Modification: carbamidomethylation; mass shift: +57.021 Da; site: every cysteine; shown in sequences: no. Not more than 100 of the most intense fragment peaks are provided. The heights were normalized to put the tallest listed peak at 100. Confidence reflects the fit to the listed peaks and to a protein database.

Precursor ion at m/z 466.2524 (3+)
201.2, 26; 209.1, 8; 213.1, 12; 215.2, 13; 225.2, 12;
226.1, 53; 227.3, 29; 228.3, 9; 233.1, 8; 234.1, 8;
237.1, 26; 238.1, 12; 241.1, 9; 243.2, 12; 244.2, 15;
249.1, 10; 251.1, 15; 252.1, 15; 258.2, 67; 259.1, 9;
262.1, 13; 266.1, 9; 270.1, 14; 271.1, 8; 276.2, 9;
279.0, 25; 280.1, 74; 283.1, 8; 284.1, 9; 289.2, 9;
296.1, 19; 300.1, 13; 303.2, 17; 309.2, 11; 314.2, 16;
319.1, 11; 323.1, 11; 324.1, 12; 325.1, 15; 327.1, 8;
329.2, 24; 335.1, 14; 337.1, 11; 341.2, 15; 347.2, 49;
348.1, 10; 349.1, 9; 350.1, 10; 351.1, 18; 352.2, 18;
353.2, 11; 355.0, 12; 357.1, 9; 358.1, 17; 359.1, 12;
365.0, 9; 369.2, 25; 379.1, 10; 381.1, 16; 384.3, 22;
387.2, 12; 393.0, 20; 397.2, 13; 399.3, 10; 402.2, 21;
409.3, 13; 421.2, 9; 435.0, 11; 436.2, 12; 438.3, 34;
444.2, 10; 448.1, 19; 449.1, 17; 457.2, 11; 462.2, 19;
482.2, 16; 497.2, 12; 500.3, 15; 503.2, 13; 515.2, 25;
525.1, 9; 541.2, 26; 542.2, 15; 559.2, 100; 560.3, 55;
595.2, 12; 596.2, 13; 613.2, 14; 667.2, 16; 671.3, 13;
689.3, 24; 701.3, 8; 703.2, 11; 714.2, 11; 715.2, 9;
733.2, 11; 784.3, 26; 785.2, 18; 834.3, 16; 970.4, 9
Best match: LISIGEPQPDATR
Certainty: 99%
Modifications: none; Error: -0.3 ppm; Backbone bonds with an ion: 8 of 12; Source protein: Pyruvate carboxylase (pyc, Q9KWU4); Organism: Bacillus subtilis; Precursor neutral mass: 1395.735 Da
Labelled peaks: 258.2 (y2-H2O), 276.2 (y2), 280.1 (y5^2), 314.2 (b3), 347.2 (y3), 409.3 (b4-H2O), 444.2 (y4-H2O), 457.2 (y8^2), 462.2 (y4), 559.2 (y5), 613.2 (b6), 784.3 (y7), 970.4 (y9)

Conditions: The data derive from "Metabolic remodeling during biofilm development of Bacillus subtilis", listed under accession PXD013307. Source organism: Bacillus subtilis subsp. subtilis NCIB 3610 = ATCC 6051 = DSM 10. Sample conditions: strain: NCIB 3610; material: pellicle biofilm cells; time: 32 h. Digestion protease: trypsin. Peptide fragmentation: HCD. The fragment scans are low resolution (about ±0.5 m/z).